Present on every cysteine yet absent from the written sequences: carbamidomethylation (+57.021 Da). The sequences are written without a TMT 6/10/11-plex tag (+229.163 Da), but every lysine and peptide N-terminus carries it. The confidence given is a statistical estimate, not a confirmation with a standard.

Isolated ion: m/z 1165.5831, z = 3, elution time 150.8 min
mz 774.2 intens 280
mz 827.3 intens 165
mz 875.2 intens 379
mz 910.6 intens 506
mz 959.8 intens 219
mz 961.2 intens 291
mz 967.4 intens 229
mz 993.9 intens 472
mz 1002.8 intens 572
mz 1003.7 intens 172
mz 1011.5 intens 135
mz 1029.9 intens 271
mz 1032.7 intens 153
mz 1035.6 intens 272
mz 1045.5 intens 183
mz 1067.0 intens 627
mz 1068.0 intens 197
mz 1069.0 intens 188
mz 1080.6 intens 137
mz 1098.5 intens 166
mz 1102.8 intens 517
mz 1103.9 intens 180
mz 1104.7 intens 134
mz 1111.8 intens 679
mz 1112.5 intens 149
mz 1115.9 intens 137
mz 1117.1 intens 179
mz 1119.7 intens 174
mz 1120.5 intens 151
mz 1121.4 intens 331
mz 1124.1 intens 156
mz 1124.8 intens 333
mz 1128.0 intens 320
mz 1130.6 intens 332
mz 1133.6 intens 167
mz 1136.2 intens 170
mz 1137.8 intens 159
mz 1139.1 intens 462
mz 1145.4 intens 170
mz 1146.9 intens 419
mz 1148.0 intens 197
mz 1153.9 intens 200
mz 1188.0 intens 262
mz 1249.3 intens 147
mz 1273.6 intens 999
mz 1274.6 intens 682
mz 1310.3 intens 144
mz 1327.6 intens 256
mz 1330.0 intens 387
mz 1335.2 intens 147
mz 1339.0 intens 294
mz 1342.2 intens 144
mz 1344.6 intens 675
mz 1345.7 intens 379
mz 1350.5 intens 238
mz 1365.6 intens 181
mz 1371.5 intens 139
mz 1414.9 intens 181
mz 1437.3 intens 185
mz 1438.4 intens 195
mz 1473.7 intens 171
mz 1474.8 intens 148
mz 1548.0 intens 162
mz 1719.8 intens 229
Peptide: ALALGASTVM[Oxidation]M[Oxidation]GSLLAATTEAPGEYFFSDGVR
Certainty: 0.60
Other candidates: something else [0.40]
Peak assignments: 827.3 y7 | 875.2 b16²⁺ | 910.6 b17²⁺ | 961.2 b18²⁺ | 1002.8 b19-H2O²⁺ | 1011.5 b19²⁺ | 1067.0 b20-H2O²⁺ | 1102.8 b21-H2O²⁺ | 1111.8 b21²⁺ | 1119.7 y9 | 1120.5 y9 isotope | 1273.6 y11 | 1274.6 y11 isotope | 1327.6 y12-NH3 | 1335.2 b25²⁺ | 1344.6 y12 | 1345.7 y12 isotope | 1473.7 y13 | 1474.8 y13 isotope

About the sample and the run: The sample was prepared from Homo sapiens. Experimental condition: fraction: 18. Digestion of the proteins employed trypsin. The mass spectrometer used was Orbitrap Fusion Lumos, with CID as the fragmentation method. Fragment tolerance: 0.5 m/z.